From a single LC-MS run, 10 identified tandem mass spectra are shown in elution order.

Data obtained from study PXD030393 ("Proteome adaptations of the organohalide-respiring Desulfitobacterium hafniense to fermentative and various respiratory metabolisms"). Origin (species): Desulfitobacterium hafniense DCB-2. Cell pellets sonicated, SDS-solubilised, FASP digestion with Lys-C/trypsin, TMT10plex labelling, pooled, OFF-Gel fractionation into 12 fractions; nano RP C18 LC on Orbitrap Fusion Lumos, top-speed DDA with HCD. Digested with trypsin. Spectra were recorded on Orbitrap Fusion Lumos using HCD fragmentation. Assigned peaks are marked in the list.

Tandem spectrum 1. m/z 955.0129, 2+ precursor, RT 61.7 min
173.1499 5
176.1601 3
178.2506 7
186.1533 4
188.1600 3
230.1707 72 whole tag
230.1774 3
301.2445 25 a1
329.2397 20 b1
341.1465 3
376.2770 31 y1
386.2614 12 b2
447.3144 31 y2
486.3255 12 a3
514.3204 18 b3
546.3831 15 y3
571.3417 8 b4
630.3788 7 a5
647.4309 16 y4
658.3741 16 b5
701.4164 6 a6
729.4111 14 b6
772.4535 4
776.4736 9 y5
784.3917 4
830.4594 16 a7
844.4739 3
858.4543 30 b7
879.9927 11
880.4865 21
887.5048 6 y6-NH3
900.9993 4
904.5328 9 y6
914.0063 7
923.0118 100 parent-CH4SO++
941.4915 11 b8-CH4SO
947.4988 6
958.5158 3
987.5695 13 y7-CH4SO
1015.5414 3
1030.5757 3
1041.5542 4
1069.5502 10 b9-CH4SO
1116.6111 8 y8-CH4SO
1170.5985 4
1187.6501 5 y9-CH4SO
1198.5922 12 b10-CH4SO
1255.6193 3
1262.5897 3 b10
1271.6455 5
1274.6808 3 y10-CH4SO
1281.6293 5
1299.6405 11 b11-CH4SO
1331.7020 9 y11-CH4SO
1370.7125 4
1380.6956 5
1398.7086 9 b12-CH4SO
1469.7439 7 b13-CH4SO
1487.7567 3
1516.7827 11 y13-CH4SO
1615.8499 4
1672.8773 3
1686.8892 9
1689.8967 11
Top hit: [+229.1629]-VGQGSAEM[+15.9949]QETVAK[+229.1629] (almost certain)
Explained intensity: 79%
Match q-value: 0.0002
Taxon: Desulfitobacterium hafniense

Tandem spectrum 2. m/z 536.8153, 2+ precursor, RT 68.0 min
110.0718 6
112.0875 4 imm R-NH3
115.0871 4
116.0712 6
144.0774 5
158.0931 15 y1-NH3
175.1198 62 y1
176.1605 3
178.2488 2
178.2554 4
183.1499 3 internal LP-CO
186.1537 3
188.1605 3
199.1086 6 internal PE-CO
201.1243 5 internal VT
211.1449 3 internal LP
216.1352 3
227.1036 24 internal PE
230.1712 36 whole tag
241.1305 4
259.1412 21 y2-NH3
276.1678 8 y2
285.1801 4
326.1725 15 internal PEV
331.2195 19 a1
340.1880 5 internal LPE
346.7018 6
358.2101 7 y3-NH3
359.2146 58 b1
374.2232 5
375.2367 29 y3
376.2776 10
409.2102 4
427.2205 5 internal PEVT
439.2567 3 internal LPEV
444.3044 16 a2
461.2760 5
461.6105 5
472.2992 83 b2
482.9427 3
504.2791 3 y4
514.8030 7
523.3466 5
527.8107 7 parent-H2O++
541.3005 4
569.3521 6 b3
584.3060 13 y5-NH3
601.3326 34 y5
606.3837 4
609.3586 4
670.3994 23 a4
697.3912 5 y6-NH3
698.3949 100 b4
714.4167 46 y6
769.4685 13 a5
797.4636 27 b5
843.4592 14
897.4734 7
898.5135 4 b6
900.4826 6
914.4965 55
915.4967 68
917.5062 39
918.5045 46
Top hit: [+229.1629]-ELPEVTR (almost certain)
Explained intensity: 67%
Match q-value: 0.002
Taxon: Desulfitobacterium hafniense

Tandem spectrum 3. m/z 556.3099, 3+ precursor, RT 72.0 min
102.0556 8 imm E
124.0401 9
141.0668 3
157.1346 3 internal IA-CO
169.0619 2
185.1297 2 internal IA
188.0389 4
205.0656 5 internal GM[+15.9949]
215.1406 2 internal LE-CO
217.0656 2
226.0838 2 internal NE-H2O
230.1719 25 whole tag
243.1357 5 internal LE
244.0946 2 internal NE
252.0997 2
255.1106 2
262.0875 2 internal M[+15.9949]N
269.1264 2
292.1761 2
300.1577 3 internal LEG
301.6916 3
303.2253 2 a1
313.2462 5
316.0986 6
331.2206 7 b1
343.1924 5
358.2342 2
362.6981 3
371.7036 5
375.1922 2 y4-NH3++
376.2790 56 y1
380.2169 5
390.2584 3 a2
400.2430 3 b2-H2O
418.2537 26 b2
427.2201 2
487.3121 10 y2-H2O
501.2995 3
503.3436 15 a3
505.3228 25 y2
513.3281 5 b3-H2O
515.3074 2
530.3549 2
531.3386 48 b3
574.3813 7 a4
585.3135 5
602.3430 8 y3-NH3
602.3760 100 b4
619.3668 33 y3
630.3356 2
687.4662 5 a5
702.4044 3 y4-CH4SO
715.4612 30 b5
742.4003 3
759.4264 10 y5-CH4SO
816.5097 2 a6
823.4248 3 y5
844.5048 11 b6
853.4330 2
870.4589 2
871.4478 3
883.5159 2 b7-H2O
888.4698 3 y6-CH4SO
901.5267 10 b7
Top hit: [+229.1629]-TSIALEGM[+15.9949]NEK[+229.1629] (almost certain)
Explained intensity: 85%
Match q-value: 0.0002
Taxon: Desulfitobacterium hafniense

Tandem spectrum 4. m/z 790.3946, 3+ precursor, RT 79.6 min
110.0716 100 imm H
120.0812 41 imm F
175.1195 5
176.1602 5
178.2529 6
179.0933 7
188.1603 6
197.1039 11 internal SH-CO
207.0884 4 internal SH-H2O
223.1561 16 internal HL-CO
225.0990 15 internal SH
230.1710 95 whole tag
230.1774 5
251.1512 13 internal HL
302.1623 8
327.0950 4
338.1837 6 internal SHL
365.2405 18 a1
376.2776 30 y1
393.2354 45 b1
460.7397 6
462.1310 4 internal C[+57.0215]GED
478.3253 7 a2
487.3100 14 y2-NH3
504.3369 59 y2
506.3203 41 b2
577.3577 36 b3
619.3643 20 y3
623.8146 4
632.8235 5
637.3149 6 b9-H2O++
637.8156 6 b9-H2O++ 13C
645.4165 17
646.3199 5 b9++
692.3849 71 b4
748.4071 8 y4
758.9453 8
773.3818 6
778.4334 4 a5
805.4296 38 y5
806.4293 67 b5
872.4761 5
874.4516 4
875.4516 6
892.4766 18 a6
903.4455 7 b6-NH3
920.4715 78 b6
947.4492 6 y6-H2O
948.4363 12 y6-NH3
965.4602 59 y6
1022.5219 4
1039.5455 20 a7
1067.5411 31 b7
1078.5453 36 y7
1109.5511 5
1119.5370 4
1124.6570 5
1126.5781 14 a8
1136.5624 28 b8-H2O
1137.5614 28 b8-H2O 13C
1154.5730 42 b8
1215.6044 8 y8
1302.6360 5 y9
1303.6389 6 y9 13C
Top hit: [+229.1629]-YLADNNFSHLC[+57.0215]GEDQK[+229.1629] (almost certain)
Explained intensity: 90%
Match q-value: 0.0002
Taxon: Desulfitobacterium hafniense

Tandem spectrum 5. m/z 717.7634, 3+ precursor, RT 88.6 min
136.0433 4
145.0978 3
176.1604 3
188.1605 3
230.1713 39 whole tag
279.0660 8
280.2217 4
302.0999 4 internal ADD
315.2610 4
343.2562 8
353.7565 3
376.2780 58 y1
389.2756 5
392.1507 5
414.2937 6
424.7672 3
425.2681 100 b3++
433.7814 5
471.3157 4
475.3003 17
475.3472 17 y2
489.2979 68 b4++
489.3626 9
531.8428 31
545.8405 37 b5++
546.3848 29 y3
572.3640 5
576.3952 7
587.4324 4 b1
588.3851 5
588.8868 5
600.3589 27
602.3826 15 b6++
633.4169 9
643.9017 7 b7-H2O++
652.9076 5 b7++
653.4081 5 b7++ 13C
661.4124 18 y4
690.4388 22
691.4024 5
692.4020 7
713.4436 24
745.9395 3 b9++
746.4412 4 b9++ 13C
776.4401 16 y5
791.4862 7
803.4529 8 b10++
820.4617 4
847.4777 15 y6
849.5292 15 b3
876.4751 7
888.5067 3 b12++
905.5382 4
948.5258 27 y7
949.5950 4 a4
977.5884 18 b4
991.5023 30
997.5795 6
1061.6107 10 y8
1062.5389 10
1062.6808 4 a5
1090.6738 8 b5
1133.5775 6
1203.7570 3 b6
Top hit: [+229.1629]-K[+229.1629]FDQIITADDAVK[+229.1629] (almost certain)
Explained intensity: 64%
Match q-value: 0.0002
Taxon: Desulfitobacterium hafniense

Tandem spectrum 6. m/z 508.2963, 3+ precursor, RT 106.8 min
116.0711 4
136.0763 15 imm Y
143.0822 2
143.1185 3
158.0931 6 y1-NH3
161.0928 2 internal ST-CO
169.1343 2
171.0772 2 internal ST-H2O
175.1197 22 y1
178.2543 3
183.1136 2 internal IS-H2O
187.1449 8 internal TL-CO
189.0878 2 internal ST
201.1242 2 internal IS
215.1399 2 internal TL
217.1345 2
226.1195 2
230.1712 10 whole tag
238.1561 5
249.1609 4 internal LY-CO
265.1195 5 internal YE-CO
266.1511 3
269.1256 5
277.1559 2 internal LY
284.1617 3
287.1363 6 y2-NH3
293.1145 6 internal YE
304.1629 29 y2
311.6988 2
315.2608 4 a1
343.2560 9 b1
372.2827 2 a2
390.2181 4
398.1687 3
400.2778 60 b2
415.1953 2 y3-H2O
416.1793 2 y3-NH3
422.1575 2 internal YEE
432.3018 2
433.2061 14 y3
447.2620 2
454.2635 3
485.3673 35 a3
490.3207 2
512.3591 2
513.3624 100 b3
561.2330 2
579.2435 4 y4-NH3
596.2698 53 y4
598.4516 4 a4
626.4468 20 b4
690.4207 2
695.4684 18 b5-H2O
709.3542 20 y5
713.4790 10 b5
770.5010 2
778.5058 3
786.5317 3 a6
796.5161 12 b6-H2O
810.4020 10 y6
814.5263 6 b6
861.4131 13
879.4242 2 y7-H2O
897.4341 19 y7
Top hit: [+229.1629]-LGIISTLYEER (almost certain)
Explained intensity: 88%
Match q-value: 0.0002
Taxon: Desulfitobacterium hafniense

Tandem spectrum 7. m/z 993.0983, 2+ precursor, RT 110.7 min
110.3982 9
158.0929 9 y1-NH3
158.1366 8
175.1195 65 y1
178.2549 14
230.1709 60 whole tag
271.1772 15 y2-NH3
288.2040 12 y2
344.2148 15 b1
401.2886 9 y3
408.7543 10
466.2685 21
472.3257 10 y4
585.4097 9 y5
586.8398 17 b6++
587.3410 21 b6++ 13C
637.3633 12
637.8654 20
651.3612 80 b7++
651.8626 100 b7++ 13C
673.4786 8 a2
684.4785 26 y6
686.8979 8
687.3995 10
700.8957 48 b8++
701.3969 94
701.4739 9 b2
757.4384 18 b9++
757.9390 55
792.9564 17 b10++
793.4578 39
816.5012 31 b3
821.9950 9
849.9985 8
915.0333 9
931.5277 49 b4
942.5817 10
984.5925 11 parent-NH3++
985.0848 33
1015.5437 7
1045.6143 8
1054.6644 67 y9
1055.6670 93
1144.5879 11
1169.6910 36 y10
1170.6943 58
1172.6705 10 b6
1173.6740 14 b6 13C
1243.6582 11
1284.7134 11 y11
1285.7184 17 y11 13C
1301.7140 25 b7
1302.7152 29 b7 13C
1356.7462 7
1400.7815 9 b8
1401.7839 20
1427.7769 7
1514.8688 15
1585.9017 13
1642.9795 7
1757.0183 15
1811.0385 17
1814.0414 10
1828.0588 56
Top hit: [+229.1629]-NK[+229.1629]DDLQEVIALLR (almost certain)
Explained intensity: 54%
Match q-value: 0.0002
Taxon: Desulfitobacterium hafniense

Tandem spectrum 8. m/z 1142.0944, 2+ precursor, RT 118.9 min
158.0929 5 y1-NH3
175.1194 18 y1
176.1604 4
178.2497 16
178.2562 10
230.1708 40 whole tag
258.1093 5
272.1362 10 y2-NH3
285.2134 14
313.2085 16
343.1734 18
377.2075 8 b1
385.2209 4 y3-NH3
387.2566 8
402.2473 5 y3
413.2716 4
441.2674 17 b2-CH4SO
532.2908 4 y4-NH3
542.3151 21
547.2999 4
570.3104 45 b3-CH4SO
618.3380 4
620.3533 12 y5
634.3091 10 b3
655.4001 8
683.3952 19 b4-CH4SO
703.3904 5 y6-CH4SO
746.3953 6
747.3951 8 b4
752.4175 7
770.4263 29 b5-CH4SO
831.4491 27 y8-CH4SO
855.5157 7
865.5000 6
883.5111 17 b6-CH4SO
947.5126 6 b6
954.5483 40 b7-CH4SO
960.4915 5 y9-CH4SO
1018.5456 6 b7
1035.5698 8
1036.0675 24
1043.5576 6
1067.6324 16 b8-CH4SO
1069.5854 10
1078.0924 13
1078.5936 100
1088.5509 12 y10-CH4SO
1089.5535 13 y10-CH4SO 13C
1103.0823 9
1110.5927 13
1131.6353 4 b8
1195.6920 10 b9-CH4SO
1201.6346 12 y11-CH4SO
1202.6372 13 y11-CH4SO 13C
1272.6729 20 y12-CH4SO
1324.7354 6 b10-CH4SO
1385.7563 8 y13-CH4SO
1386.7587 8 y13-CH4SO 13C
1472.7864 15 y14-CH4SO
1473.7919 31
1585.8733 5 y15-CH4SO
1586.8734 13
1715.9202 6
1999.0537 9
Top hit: [+229.1629]-M[+15.9949]QEISLAIQEGAM[+15.9949]AFLNR (highly likely)
Explained intensity: 55%
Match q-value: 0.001
Taxon: Desulfitobacterium hafniense

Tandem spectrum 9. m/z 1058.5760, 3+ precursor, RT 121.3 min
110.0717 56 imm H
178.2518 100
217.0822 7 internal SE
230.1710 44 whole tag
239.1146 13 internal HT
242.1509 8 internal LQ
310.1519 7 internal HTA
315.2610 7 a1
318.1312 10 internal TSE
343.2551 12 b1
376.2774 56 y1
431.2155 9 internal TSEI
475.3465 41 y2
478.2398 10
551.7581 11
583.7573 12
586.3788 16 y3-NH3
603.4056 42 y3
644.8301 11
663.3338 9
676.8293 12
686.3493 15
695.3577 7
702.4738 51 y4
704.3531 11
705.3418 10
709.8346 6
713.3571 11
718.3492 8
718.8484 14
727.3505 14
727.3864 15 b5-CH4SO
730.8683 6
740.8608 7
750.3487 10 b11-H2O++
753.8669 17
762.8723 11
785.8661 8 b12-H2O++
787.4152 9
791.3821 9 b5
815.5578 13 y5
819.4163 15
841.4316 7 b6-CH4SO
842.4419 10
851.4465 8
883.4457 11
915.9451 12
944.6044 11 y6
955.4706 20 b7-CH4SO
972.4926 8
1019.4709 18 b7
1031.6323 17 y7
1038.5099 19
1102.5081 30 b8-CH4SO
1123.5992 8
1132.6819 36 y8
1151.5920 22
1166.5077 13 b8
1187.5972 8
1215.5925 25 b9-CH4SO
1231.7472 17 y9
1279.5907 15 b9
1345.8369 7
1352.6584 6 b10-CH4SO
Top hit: [+229.1629]-LGM[+15.9949]EDNNM[+15.9949]LHTALQLVTSEIVQVK[+229.1629] (almost certain)
Explained intensity: 59%
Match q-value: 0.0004
Taxon: Desulfitobacterium hafniense

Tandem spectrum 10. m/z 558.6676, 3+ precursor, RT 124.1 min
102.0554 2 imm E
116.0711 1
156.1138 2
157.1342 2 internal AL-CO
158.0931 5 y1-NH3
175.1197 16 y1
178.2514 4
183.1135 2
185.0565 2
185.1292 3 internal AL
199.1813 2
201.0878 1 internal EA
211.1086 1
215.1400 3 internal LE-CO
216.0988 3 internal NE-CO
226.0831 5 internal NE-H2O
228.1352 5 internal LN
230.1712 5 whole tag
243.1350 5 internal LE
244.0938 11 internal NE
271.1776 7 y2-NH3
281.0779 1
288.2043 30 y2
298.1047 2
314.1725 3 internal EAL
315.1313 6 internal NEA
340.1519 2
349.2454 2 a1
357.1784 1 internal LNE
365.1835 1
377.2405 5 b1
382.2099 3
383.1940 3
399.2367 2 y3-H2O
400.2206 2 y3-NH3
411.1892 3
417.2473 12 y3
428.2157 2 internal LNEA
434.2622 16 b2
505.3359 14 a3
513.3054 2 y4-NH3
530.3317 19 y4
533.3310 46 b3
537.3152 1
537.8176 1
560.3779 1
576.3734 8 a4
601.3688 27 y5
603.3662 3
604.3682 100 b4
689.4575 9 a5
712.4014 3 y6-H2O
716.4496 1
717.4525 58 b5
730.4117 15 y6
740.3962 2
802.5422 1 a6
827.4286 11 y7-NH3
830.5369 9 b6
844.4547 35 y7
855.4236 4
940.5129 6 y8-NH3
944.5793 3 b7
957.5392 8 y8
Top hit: [+229.1629]-FGVALLNEALELR (almost certain)
Explained intensity: 92%
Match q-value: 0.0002
Taxon: Desulfitobacterium hafniense